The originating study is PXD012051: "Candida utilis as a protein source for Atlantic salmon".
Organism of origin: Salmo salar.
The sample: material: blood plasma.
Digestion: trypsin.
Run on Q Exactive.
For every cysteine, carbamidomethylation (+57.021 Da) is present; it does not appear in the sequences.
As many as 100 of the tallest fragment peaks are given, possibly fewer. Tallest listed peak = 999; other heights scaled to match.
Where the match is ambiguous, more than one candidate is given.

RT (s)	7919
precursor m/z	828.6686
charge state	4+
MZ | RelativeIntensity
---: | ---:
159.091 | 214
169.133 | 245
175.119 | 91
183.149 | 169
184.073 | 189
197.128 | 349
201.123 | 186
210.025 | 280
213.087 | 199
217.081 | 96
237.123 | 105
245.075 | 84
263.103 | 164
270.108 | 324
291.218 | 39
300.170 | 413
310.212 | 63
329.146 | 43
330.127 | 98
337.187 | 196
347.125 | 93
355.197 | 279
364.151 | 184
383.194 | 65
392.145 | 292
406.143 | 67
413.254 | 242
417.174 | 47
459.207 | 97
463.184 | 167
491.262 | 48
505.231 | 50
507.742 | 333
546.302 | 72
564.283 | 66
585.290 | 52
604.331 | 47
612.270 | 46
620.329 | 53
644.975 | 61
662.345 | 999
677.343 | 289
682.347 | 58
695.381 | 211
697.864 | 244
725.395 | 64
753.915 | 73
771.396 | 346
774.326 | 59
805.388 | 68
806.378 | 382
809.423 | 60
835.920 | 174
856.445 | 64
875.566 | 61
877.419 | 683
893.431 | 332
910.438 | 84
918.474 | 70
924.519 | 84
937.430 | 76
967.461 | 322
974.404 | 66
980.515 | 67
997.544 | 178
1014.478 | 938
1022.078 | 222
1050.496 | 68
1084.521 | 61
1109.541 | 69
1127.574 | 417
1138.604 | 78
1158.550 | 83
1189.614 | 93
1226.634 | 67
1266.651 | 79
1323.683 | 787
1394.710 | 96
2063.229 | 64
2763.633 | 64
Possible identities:
  WLILNTQQPDGIFN(+0.98)EFAPVIHAEMTGNVR 0.98
Molecular formula: C150H227N39O44S
Precursor error: +0.2 ppm
Matched intensity: 69%
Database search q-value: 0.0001
Observed mass: 3310.645 Da
Peak labels:
ion	m/z
y1+	175.12
y5+	546.30
y6+	677.34
y7+	806.38
y8+	877.42
y9+	1014.48
y9++	507.74
y10+	1127.57
y10++	564.28
y11+	1226.63
y12+	1323.68
y12++	662.35
y13+	1394.71
y13++	697.86
y14++	771.40
y15++	835.92
y16++	893.43
y17+++	644.98
y20++	1109.54
b2+	300.17
b3+	413.25
b8+	997.54
b11+	1266.65
b8-NH3+	980.52
internal-PV-CO	169.13
internal-PV	197.13
internal-PD	213.09
internal-N(+0.98)E-CO	217.08
internal-N(+0.98)E	245.08
internal-FN(+0.98)	263.10
internal-PDG	270.11
internal-PVI	310.21
internal-PDGI	383.19
internal-FN(+0.98)E	392.15
internal-N(+0.98)EFA	463.18
internal-IFN(+0.98)E	505.23
imm. W	159.09